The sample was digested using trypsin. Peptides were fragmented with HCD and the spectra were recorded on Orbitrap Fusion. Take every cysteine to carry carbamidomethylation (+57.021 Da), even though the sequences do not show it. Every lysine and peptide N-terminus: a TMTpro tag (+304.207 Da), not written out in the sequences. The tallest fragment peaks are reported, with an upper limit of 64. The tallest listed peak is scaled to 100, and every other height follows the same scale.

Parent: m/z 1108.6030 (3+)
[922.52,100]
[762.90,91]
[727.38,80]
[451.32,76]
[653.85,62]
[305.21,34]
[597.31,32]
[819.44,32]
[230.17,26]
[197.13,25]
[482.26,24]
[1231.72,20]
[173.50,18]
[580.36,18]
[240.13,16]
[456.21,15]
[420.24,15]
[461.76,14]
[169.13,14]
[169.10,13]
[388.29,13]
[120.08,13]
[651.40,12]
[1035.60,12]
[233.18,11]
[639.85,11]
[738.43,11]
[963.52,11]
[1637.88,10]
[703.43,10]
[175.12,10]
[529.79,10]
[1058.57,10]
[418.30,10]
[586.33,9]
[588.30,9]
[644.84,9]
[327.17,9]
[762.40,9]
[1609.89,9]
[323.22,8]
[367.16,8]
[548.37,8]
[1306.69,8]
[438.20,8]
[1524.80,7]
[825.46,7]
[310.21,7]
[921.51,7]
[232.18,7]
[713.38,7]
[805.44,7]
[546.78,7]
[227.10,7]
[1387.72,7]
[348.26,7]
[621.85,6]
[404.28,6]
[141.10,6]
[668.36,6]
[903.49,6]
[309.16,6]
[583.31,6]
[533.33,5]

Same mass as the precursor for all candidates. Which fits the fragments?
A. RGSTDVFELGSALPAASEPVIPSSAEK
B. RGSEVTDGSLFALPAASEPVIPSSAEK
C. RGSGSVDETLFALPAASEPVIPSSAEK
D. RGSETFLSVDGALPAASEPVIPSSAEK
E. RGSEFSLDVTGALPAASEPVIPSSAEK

RGSGSVDETLFALPAASEPVIPSSAEK (C).

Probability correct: 99%
Fragment ions: F immonium 120.08, int PA-28 141.10, int PA 169.10, int PV-28 169.13, int PV 197.13, int EP 227.10, int PAA 240.13, tag ion 305.21, int PVI 310.21, int PAAS 327.17, y1 451.32, int PAASE 456.21, y6(2+) 461.76, b7(2+) 482.26, b8(2+) 546.78, y2 580.36, b9-18(2+) 588.30, b9(2+) 597.31, b10-18(2+) 644.84, y3 651.40, b10(2+) 653.85, b11(2+) 727.38, y4 738.43, b12(2+) 762.90, b13(2+) 819.44, y5 825.46, b15(2+) 903.49, y6 922.52, b7 963.52, y7 1035.60, y9 1231.72, b10 1306.69, b12 1524.80, a13 1609.89, b13 1637.88